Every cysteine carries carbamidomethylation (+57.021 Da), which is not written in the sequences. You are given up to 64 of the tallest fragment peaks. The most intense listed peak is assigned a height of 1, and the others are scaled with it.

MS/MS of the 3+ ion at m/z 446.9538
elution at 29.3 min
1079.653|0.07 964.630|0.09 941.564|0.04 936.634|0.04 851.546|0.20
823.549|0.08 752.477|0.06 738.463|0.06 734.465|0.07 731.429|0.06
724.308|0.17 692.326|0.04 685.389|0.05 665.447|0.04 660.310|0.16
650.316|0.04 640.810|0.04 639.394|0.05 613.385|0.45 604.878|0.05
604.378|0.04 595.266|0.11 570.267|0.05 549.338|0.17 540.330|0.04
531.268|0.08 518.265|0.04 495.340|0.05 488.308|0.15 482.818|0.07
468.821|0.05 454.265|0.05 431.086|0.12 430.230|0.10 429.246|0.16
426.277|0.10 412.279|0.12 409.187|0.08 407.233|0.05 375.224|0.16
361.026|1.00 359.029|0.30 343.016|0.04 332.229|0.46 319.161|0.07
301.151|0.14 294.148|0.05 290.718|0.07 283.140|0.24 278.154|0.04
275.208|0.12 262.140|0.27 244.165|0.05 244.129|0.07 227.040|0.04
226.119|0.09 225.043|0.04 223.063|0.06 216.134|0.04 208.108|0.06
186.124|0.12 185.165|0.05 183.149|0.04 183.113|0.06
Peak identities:
262.140 → y2+
375.224 → y3+
488.308 → y4+
731.429 → y7+
941.564 → y9+
549.338 → y10++
613.385 → y11++
495.340 → b4+
665.447 → b6+
752.477 → b7+
851.546 → b8+
426.277 → b8++
964.630 → b9+
482.818 → b9++
244.129 → y2-H2O+
1079.653 → y10-H2O+
540.330 → y10-H2O++
604.378 → y11-H2O++
734.465 → b7-H2O+
823.549 → a8+
936.634 → a9+
454.265 → internal PLGSV
604.878 → y11-H2O++ 13C
Shortlist: {"IKRPLGSVILDK": "very strong, 99%"}
Mods: none
Molecular formula: C61H111N17O16
Theoretical neutral mass: 1337.8395 Da
Cleavages seen: 10 of 11
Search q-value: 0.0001
Protein: Putative mitochondrial chaperone protein (CTHT_0056430, G0SC96)
Neutral mass: 1337.840 Da

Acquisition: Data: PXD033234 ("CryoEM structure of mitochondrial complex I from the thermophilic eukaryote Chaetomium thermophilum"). Species sampled: Thermochaetoides thermophila. Mitochondrial complex I was purified from the thermophilic fungus Chaetomium thermophilum for a cryo-EM structure study. A single proteomic run checks the protein composition of the purified complex. Conditions of this sample: material: purified mitochondrial complex I. Proteins were subjected to digestion with trypsin. Instrument and fragmentation method: Orbitrap Fusion Lumos, HCD.